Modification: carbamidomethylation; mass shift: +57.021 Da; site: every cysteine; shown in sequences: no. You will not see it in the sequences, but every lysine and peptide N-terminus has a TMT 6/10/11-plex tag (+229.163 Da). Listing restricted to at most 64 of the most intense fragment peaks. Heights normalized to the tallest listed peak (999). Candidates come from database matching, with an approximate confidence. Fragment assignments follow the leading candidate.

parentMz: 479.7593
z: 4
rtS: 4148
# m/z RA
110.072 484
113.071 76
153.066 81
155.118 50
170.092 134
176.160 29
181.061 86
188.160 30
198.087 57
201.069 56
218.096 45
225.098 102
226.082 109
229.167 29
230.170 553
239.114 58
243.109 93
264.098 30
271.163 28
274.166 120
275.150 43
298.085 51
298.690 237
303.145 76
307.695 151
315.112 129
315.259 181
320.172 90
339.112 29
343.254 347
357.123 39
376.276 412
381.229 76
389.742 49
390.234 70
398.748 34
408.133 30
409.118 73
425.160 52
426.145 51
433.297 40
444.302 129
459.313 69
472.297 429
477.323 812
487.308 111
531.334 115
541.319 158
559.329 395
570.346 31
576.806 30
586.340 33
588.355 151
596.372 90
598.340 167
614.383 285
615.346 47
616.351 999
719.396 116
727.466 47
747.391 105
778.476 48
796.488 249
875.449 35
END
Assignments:
y1: 376.276
y2: 477.323
y3: 614.383
y3^2: 307.695
y4: 727.466
y5: 796.488
y5^2: 398.748
b1: 343.254
b2: 472.297
b3: 559.329
b4: 616.351
b5: 747.391
b6: 875.449
y2-18: 459.313
y3-18: 596.372
y3-18^2: 298.690
y5-18: 778.476
y5-18^2: 389.742
y5-17^2: 390.234
y8-17^2: 576.806
b3-18: 541.319
b4-18: 598.340
a1: 315.259
a2: 444.302
a3: 531.334
a4: 588.355
a5: 719.396
int MS(-h2o): 201.069
int HT: 239.114
int QN: 243.109
int NMS(-h2o): 315.112
int S(-h2o)IH: 320.172
immonium H: 110.072
whole tag: 230.170
Interpretation: LESGMQNMS(-h2o)IHTK, 0.90
PTMs: dehydration on S9
Formula: C76[13C]8H140N20[15N]2O24S2
Monoisotopic mass: 1915.0061 Da
Precursor error: +1.0 ppm
Order not shown by the fragments: N7-M8

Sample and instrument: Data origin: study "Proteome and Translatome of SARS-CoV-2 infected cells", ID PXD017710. The analysed material came from Homo sapiens. Experimental condition: run type: fraction series; material: cells; fraction: 7. The sample was digested using trypsin. Instrument: Q Exactive HF, HCD.